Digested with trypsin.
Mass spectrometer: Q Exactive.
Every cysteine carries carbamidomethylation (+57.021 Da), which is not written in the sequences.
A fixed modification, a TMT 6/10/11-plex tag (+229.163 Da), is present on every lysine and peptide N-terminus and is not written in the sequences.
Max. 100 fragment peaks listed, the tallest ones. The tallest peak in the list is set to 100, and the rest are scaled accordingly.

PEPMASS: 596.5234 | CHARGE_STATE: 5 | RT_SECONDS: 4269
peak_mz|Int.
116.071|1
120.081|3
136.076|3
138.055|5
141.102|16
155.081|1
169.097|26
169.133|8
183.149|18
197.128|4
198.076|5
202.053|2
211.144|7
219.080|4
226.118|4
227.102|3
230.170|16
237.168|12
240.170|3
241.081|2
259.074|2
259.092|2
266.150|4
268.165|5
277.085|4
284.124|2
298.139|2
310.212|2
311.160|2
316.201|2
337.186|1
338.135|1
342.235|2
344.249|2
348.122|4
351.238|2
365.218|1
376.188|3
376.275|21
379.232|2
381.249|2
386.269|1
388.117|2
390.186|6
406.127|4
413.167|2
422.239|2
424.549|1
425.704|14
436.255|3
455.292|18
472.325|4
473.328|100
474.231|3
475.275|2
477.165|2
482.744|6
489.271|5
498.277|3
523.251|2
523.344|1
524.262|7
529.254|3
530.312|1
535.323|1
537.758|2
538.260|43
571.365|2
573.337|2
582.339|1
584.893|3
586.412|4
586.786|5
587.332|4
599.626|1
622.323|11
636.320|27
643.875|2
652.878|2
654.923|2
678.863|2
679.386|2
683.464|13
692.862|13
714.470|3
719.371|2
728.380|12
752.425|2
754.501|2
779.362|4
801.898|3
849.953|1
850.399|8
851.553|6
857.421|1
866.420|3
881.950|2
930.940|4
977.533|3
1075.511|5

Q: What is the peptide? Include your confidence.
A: RS[Phospho]PEAPQPVIAM[Oxidation]EEPAVPAPLPK (confident)

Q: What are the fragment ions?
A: y1 = 376.275, y2 = 473.328, y2++ = 237.168, y3 = 586.412, y4 = 683.464, y4++ = 342.235, y5 = 754.501, y6 = 851.553, b1 = 386.269, b4 = 779.362, b4++ = 390.186, b5 = 850.399, b5++ = 425.704, b6++ = 474.231, b7 = 1075.511, b7++ = 538.260, b8++ = 586.786, b9++ = 636.320, b10++ = 692.862, b11++ = 728.380, b12++ = 801.898, b13++ = 866.420, b14++ = 930.940, b2-H3PO4 = 455.292, b5-H3PO4 = 752.425, b7-H3PO4 = 977.533, b7-H3PO4++ = 489.271, b7-H2O++ = 529.254, b9-H3PO4++ = 587.332, b10-H3PO4++ = 643.875, b11-H3PO4++ = 679.386, b11-H2O++ = 719.371, b13-H2O++ = 857.421, b14-H3PO4++ = 881.950, a3 = 622.323, int AP-CO = 141.102, int AP = 169.097, int PV-CO = 169.133, int PL-CO = 183.149, int PV = 197.128, int PL = 211.144, int AM[Oxidation] = 219.080, int PQ = 226.118, int PE = 227.102, int EE-H2O = 241.081, int M[Oxidation]E-H2O = 259.074, int EE = 259.092, int PAP = 266.150, int PAV = 268.165, int M[Oxidation]E = 277.085, int PEA = 298.139, int PVI = 310.212, int AM[Oxidation]E = 348.122, int PAVP = 365.218, int PAPL = 379.232, int PVIA = 381.249, int M[Oxidation]EE-H2O = 388.117, int M[Oxidation]EE = 406.127, int PQPV = 422.239, int PAVPA = 436.255, int AM[Oxidation]EE = 477.165, int PEAPQ = 523.251, int PQPVI = 535.323, whole tag = 230.170

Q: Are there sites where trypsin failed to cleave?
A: The sequence shows 1: after R1.